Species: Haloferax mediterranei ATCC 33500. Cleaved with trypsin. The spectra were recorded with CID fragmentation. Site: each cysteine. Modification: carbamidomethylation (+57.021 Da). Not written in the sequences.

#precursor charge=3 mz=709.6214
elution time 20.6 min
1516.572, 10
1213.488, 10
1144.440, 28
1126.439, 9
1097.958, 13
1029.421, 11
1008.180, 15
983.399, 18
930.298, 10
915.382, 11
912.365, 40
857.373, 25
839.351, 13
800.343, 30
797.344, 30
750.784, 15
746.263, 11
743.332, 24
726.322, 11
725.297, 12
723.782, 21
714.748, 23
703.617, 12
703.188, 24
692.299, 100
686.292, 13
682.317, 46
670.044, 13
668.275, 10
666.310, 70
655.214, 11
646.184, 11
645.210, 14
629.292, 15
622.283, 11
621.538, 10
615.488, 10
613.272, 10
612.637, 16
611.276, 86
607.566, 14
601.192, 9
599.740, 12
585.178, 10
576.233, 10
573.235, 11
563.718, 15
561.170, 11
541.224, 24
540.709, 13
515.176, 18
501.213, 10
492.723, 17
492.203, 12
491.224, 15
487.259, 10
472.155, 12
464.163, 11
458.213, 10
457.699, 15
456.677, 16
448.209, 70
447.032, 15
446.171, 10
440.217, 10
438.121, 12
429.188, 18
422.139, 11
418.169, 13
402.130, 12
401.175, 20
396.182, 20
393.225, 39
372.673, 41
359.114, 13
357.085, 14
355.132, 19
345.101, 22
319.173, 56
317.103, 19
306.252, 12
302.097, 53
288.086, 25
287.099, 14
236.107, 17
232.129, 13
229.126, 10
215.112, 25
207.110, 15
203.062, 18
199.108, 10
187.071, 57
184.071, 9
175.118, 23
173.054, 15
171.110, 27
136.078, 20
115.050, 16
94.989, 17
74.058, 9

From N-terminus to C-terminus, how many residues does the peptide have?
It contains 24 residues.

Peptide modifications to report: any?
Negative.

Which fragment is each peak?
y1 175.118; y3 319.173; y4 448.209; y5 611.276; y6 682.317; y7 797.344; y8 912.365; y9 983.399; y9²⁺ 492.203; b2 199.108; b8 629.292; b10 743.332; b11 800.343; b12 857.373; b14 1029.421; b15 1144.440; b19 1516.572; y2-NH3 215.112; y10-H2O²⁺ 540.709; b5-H2O 440.217; b12-H2O 839.351; b15-H2O 1126.439; a2 171.110; p-H2O³⁺ 703.617; internal-GGGD 287.099; internal-DDA 302.097; internal-GGDD 345.101; T immonium 74.058; Y immonium 136.078

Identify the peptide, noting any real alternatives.
TPTTGGGGGGGGGDDADDAYESGR
Assignment confidence: confident, 99%

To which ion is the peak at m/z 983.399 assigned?
m/z 983.399 = y9; the last 9 residues (ADDAYESGR), charge 1+.

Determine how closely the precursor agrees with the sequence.
From the calculated m/z, 709.6213, an error of +0.1 ppm follows.